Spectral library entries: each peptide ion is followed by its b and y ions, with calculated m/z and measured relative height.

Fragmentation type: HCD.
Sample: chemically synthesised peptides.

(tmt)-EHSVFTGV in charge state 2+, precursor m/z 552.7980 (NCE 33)
118.086 ... 100 "y1"; 175.108 ... 250 "y2"; 276.155 ... 350 "y3";
341.690 ... 1000 "b4++"; 359.213 ... 90 "b1"; 415.224 ... 550 "b5++";
423.224 ... 100 "y4"; 465.748 ... 160 "b6++"; 494.258 ... 260 "b7++";
496.272 ... 280 "b2"; 583.304 ... 710 "b3"; 682.372 ... 920 "b4";
829.441 ... 370 "b5"; 930.488 ... 30 "b6"; 987.510 ... 30 "b7"

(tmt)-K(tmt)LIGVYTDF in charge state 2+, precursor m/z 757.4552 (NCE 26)
166.086 ... 20 "y1"; 281.113 ... 30 "y2"; 382.161 ... 10 "y3";
435.812 ... 40 "b4++"; 485.347 ... 230 "b5++"; 545.224 ... 50 "y4";
566.878 ... 310 "b6++"; 587.428 ... 30 "b1"; 617.402 ... 320 "b7++";
674.916 ... 1000 "b8++"; 700.512 ... 40 "b2"; 701.314 ... 20 "y6";
813.596 ... 80 "b3"; 814.398 ... 20 "y7"; 870.618 ... 30 "b4";
927.482 ... 20 "y8"; 969.686 ... 130 "b5"; 1132.749 ... 90 "b6";
1233.797 ... 30 "b7"; 1348.824 ... 10 "b8"

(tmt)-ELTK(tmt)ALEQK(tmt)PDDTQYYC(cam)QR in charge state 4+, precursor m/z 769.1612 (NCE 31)
175.119 ... 110 "y1"; 303.178 ... 20 "y2"; 359.213 ... 60 "b1";
463.208 ... 20 "y3"; 465.805 ... 60 "b4++"; 472.297 ... 20 "b2";
501.323 ... 80 "b5++"; 557.865 ... 100 "b6++"; 573.345 ... 20 "b3";
577.032 ... 310 "b9+++"; 609.383 ... 10 "b10+++"; 622.387 ... 130 "b7++";
626.271 ... 40 "y4"; 647.726 ... 1000 "b11+++"; 686.068 ... 840 "b12+++";
686.416 ... 790 "b8++"; 719.751 ... 50 "b13+++"; 762.437 ... 190 "b14+++";
789.335 ... 50 "y5"; 816.791 ... 180 "b15+++"; 834.433 ... 30 "y16+++";
851.906 ... 30 "y11++"; 868.116 ... 40 "y17+++"; 871.146 ... 80 "b16+++";
905.811 ... 90 "y18+++"; 915.936 ... 70 "y12++"; 917.393 ... 20 "y6";
924.489 ... 50 "b17+++"; 967.175 ... 150 "b18+++"; 980.457 ... 60 "y13++";
1018.441 ... 430 "y7"; 1072.518 ... 60 "y15++"; 1133.468 ... 390 "y8";
1345.548 ... 130 "y10"

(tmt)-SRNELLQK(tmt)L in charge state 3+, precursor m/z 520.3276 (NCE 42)
132.102 ... 60 "y1"; 237.155 ... 270 "b2++"; 294.177 ... 190 "b3++";
317.202 ... 60 "b1"; 358.698 ... 1000 "b4++"; 415.240 ... 300 "b5++";
471.782 ... 240 "b6++"; 473.303 ... 60 "b2"; 489.360 ... 770 "y2";
535.811 ... 320 "b7++"; 587.346 ... 50 "b3"; 617.418 ... 740 "y3";
621.890 ... 100 "y8++"; 716.389 ... 190 "b4"; 730.502 ... 420 "y4";
829.473 ... 140 "b5"; 843.586 ... 120 "y5"; 942.557 ... 140 "b6";
1070.616 ... 170 "b7"

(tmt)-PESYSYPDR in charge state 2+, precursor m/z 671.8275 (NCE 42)
175.119 ... 1000 "y1"; 290.146 ... 20 "y2"; 387.199 ... 180 "y3";
456.266 ... 180 "b2"; 543.298 ... 210 "b3"; 550.262 ... 70 "y4";
637.294 ... 60 "y5"; 706.361 ... 170 "b4"; 793.393 ... 260 "b5";
800.357 ... 30 "y6"; 887.389 ... 130 "y7"; 956.456 ... 50 "b6";
1016.432 ... 30 "y8"

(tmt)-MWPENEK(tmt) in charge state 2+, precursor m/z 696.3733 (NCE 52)
361.211 ... 1000 "b1"; 376.276 ... 260 "y1"; 505.318 ... 70 "y2";
547.290 ... 80 "b2"; 619.361 ... 70 "y3"; 748.404 ... 30 "y4";
845.457 ... 40 "y5"

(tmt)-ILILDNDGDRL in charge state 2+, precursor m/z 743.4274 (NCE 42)
132.102 ... 10 "y1"; 288.203 ... 630 "y2"; 343.254 ... 890 "b1";
403.230 ... 20 "y3"; 456.338 ... 840 "b2"; 460.251 ... 1000 "y4";
569.422 ... 490 "b3"; 575.278 ... 30 "y5"; 677.880 ... 30 "b10++";
682.506 ... 120 "b4"; 689.321 ... 390 "y6"; 797.533 ... 210 "b5";
804.348 ... 100 "y7"; 911.576 ... 20 "b6"; 917.432 ... 120 "y8";
1026.603 ... 60 "b7"; 1030.516 ... 160 "y9"; 1143.600 ... 140 "y10";
1198.652 ... 40 "b9"

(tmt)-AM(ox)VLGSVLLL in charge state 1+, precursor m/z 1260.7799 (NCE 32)
301.207 ... 379 "b1"; 448.243 ... 439 "b2"; 547.311 ... 485 "b3";
660.395 ... 379 "b4"; 717.417 ... 273 "b5"; 804.449 ... 788 "b6";
903.517 ... 773 "b7"; 1016.601 ... 1000 "b8"; 1129.685 ... 576 "b9"

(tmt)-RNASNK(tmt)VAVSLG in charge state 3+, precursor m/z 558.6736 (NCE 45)
189.123 ... 284 "y2"; 193.639 ... 68 "b1++"; 276.155 ... 68 "y3";
286.179 ... 68 "b3++"; 386.271 ... 162 "b1"; 386.717 ... 149 "b5++";
565.346 ... 770 "b6++"; 571.351 ... 81 "b3"; 614.880 ... 919 "b7++";
650.398 ... 1000 "b8++"; 658.383 ... 68 "b4"; 699.933 ... 203 "b9++";
743.449 ... 108 "b10++"; 772.426 ... 176 "b5"

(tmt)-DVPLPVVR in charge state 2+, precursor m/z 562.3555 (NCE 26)
175.119 ... 810 "y1"; 345.197 ... 700 "b1"; 444.266 ... 830 "b2";
470.309 ... 70 "y4"; 654.402 ... 620 "b4"; 680.445 ... 1000 "y6";
779.514 ... 640 "y7"; 850.524 ... 500 "b6"; 949.592 ... 560 "b7"

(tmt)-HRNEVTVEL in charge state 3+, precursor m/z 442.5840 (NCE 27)
132.102 ... 290 "y1"; 261.145 ... 20 "y2"; 383.712 ... 30 "b4++";
433.246 ... 50 "b5++"; 483.770 ... 430 "b6++"; 533.304 ... 570 "b7++";
597.825 ... 1000 "b8++"; 966.532 ... 10 "b6"

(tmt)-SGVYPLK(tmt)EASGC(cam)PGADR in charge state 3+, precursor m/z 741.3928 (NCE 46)
175.119 ... 1000 "y1"; 181.095 ... 10 "y3++"; 290.146 ... 60 "y2";
317.202 ... 280 "b1"; 361.183 ... 40 "y3"; 374.224 ... 850 "b2";
418.204 ... 40 "y4"; 473.292 ... 880 "b3"; 515.257 ... 290 "y5";
602.379 ... 70 "b7++"; 636.355 ... 430 "b4"; 666.900 ... 60 "b8++";
675.288 ... 30 "y6"; 702.419 ... 40 "b9++"; 732.309 ... 70 "y7";
733.408 ... 30 "b5"; 745.935 ... 20 "b10++"; 774.445 ... 30 "b11++";
793.912 ... 40 "y13++"; 819.341 ... 80 "y8"; 846.492 ... 40 "b6";
875.443 ... 10 "y14++"; 890.378 ... 150 "y9"; 1019.421 ... 80 "y10";
1489.763 ... 10 "y12"; 1586.816 ... 20 "y13"